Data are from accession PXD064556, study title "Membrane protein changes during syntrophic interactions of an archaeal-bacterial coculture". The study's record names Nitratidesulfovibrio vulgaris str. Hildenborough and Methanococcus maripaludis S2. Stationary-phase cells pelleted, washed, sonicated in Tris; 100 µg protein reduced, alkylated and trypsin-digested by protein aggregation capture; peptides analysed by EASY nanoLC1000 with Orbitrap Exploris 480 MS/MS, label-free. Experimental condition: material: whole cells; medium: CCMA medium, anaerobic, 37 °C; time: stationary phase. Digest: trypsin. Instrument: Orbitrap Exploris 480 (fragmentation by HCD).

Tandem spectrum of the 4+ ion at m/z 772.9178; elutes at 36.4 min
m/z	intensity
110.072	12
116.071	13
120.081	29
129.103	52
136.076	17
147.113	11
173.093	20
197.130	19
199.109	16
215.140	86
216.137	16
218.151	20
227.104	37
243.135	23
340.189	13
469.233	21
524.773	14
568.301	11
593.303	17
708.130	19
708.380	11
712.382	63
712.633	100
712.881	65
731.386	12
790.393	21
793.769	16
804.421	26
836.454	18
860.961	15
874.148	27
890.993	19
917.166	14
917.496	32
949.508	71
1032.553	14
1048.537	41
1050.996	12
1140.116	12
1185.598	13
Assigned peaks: y24^4+i 712.633, a2 215.140, y24^3 949.508, y24^4+2i 712.881, y24^4 712.382, y1-H2O 129.103, y9 1048.537, internal-PE 227.104, y15^2 917.496, imm F 120.081, y22^3 874.148, y13^2 804.421, b2 243.135, b4 469.233, y2 218.151, y21^3 836.454, y10^2 593.303, internal-PT 199.109, internal-SK 216.137, y14^2 860.961, y23^3 917.166, y9^2 524.773, y17^2 1032.553, y10 1185.598, b3 340.189, imm H 110.072, y19^2 1140.116, y1 147.113, internal-PELEV 568.301
Call: ELPELEVSKTELLFFKHPTQVEFEAK
Estimated confidence: 0.99
Calculated monoisotopic mass: 3087.6169 Da
Intensity explained: 83%
Precursor neutral mass: 3087.642 Da
Order not fixed by the main ion series: E1-L2, E6-V7, S8-K9, T10-E11, F14-K16, P18-E24